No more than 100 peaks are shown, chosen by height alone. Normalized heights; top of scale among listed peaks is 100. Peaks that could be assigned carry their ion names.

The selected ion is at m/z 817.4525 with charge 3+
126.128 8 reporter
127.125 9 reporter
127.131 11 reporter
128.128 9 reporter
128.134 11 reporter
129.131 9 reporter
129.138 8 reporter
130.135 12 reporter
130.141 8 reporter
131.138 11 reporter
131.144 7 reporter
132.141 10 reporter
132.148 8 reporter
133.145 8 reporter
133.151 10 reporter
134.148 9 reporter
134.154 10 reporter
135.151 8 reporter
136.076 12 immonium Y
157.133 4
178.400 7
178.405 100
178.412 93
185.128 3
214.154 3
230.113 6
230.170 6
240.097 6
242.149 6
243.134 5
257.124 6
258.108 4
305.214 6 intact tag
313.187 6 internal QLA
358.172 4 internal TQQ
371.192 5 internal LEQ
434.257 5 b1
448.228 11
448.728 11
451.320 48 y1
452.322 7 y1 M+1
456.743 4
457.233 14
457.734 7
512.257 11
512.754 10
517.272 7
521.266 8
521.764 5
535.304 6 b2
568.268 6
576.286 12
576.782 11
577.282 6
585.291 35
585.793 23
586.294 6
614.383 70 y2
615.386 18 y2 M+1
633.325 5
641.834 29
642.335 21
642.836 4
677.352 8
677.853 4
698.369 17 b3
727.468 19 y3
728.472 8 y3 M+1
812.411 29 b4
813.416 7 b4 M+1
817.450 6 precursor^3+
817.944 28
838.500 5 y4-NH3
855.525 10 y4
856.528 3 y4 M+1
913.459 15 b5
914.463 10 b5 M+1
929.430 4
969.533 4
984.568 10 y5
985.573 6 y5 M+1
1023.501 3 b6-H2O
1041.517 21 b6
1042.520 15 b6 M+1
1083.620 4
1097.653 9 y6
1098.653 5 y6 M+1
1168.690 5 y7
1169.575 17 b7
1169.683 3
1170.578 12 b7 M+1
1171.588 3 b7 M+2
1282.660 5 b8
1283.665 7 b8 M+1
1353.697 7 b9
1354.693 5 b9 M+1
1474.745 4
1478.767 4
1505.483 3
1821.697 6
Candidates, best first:
- [TMTpro]-ETYNTQQLALEQLYK[TMTpro], near certain
Chemical formula: C98[13C]14H178N22[15N]4O34
Calculated monoisotopic mass: 2449.3350 Da
Intensity explained: 52%
Backbone bonds with an ion: 14 of 14
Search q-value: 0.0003
Organism: Homo sapiens
Order taken from the database: none

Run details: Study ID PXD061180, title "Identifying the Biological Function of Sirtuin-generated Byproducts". The sample analysed here came from Homo sapiens. The sample: strain: HCT116; material: cell lysate; extract: soluble fraction after 48-58 °C heat gradient; multiplexed treatments: water control, O-acetyl-ADP-ribose, ADP-ribose, nicotinamide, NAD, AMP (1 mM each). The proteins were cleaved with trypsin. How were the spectra acquired? On Orbitrap Fusion Lumos, using HCD.